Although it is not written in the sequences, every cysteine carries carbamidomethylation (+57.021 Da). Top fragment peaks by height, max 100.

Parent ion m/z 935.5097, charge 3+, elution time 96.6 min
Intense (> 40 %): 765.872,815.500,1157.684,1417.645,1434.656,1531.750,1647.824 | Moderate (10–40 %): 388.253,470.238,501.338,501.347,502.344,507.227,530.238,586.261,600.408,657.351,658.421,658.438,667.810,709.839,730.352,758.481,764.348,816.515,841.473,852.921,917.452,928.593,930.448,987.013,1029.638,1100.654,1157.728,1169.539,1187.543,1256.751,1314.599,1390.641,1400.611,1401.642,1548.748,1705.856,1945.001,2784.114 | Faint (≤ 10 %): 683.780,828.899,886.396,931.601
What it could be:
1. TVTWNQNTNQFTLVGATIGTGVLAVAK (good, 90%)
PTMs: none; Molecular formula: C125H202N34O39; Calculated monoisotopic mass: 2803.4868 Da; Precursor mass error: +7.3 ppm; Share of listed intensity explained: 51%; Backbone bonds with an ion: 12 of 26; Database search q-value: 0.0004; Protein match: Uncharacterized protein (A0A6M4B9K2); Residues: 131-157; Neutral mass: 2803.507 Da; Specificity: one end was not made by the enzyme
What each peak is: 388.25 [y_4+], 501.34 [y_5+], 600.41 [y_6+], 758.48 [y_8+], 815.50 [y_9+], 928.59 [y_10+], 1029.64 [y_11+], 1100.65 [y_12+], 1157.68 [y_13+], 1256.75 [y_14+], 730.35 [b_6+], 1187.54 [b_10+], 1548.75 [b_13+], 1647.82 [b_14+], 470.24 [b_4-H2O+], 1169.54 [b_10-H2O+], 1417.65 [b_12-H2O+], 530.24 [int. TWNQ]

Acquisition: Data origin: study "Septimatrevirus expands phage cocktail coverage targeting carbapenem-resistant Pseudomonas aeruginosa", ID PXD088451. Protease: trypsin. Instrument for these spectra: timsTOF HT.